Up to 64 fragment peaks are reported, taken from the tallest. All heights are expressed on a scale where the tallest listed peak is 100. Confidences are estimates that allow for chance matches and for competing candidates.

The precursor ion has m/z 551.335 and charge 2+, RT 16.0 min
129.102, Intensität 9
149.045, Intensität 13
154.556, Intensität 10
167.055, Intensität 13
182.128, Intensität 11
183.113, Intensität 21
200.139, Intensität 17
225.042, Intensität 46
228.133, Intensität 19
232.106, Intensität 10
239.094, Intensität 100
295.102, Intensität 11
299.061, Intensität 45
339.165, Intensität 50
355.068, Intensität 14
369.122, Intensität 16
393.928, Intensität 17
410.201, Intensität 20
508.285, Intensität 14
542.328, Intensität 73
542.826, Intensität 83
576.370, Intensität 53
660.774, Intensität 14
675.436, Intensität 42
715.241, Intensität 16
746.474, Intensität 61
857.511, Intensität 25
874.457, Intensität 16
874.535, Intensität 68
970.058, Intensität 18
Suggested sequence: QVQAVSKLTK - strong, 90%
Calculated mass: 1100.6554 Da; Intensity explained: 58%; Backbone bonds with an ion: 4 of 9; Precursor neutral mass: 1100.655 Da; Order taken from the database: Q1-V2, S6-K10
Identified fragments:
| m/z | ion |
|---|---|
| 576.370 | y(5) |
| 675.436 | y(6) |
| 746.474 | y(7) |
| 874.535 | y(8) |
| 228.133 | b(2) |
| 129.102 | y(1)-H2O |
| 857.511 | y(8)-NH3 |
| 339.165 | b(3)-NH3 |
| 410.201 | b(4)-NH3 |
| 508.285 | b(5)-H2O |
| 200.139 | a(2) |
| 542.328 | p-H2O 2+ |
| 542.826 | p-H2O 2+ 13C |

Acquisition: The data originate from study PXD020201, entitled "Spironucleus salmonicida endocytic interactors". Sample source (organism): Spironucleus salmonicida. The study looks at the endocytic system of Giardia lamblia and related metamonads, including clathrin heavy chain (CHC) and light chain across lineages. For Spironucleus salmonicida, HA-tagged CHC interactors were identified by native (non-cross-linked) co-immunoprecipitation, with co-IPs from non-transgenic wild-type parasites as controls. Conditions of this sample: extract: native anti-HA co-immunoprecipitation eluate. Digestion: trypsin. Acquisition was done on Orbitrap Fusion Lumos.